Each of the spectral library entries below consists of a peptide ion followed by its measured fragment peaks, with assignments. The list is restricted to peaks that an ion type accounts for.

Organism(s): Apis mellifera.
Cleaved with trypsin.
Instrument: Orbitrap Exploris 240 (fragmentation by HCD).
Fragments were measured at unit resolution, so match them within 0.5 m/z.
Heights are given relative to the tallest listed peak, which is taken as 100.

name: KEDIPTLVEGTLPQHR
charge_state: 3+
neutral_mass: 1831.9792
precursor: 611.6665
mass: [175.2, 187.2, 240.2, 258.2, 269.2, 294.2, 295.2, 312.2, 373.2, 440.3, 458.3, 486.3, 537.3, 538.3, 650.5, 651.4, 666.4, 667.3, 684.4, 685.4, 751.5, 769.5, 797.5, 798.5, 808.5, 809.6, 896.6, 937.5, 938.6, 1036.7]
intensity: [26.6, 13.4, 10.2, 10.7, 15.1, 9.6, 11.2, 28.6, 11.3, 11.5, 8.8, 21.1, 100.0, 39.7, 18.1, 8.9, 22.4, 8.9, 31.5, 13.8, 12.7, 8.7, 39.3, 17.0, 46.9, 23.0, 11.9, 49.7, 24.3, 13.8]
annotation: ["y(1)", "b(3)++", "b(2)-H2O", "b(2)", "y(4)++", "y(2)-H2O", "y(2)-NH3", "y(2)", "b(3)", "y(3)", "a(4)", "b(4)", "y(4)", "y(4) M+1", "y(5)", "y(5) M+1", "b(6)-H2O", "b(6)-H2O M+1", "b(6)", "b(6) M+1", "y(6)", "a(7)", "b(7)", "b(7) M+1", "y(7)", "y(7) M+1", "b(8)", "y(8)", "y(8) M+1", "y(9)"]
Estimated probability: 99%

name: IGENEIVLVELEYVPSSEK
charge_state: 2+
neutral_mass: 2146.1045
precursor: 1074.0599
mass: [300.2, 397.1, 450.3, 515.3, 526.3, 527.3, 529.2, 543.3, 544.2, 547.3, 548.3, 639.2, 646.4, 755.4, 809.5, 1051.7, 1180.6, 1261.7, 1262.8, 1279.7]
intensity: [7.4, 7.4, 7.0, 7.4, 18.5, 6.3, 12.7, 19.8, 9.0, 100.0, 37.9, 6.6, 13.3, 9.3, 8.5, 6.7, 8.1, 7.0, 7.5, 7.9]
annotation: ["b(3)", "b(4)-NH3", "y(4)", "a(5)", "b(5)-NH3", "b(5)-NH3 M+1", "y(5)-H2O", "b(5)", "b(5) M+1", "y(5)", "y(5) M+1", "b(6)-NH3", "y(6)", "b(7)", "y(7)", "y(9)", "y(10)", "y(11)-H2O", "y(11)-NH3", "y(11)"]
Estimated probability: 99%

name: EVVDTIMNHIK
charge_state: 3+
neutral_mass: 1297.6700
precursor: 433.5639
mass: [130.2, 147.2, 201.2, 215.2, 229.2, 243.2, 260.3, 397.3, 511.4, 642.4, 643.4]
intensity: [42.0, 51.4, 100.0, 67.6, 24.5, 20.2, 36.8, 59.9, 34.7, 84.7, 27.0]
annotation: ["y(1)-NH3", "y(1)", "a(2)", "y(5)+++", "b(2)", "y(2)-NH3", "y(2)", "y(3)", "y(4)", "y(5)", "y(5) M+1"]
Estimated probability: 99%